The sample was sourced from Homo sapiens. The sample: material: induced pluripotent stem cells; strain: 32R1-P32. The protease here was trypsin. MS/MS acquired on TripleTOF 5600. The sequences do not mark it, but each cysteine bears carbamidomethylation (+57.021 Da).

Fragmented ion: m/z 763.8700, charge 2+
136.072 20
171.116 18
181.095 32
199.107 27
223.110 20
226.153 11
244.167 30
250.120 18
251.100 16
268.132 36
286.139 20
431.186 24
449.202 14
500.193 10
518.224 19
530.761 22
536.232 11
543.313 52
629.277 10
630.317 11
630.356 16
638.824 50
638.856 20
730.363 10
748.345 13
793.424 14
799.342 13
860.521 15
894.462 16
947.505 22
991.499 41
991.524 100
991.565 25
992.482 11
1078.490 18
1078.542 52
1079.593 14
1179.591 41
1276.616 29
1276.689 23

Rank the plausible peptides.
YSPTSPTYSPTTPK (near certain)

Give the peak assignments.
181.10 internal-PT-H2O
199.11 internal-PT
223.11 a2
226.15 y2-H2O
244.17 y2
251.10 b2
268.13 internal-SPT-H2O
286.14 internal-SPT
431.19 b4-H2O
449.20 b4
518.22 b5-H2O
530.76 y10-H2O^2
536.23 b5
543.31 y5
630.32 y12-NH3^2
630.36 y6
638.82 y12^2
793.42 y7
894.46 y8
991.50 y9
1078.54 y10
1179.59 y11

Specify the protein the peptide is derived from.
DNA-directed RNA polymerase II subunit RPB1 (POLR2A, P24928), residues 1874 to 1887.

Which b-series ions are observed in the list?
b2, b4 and b5.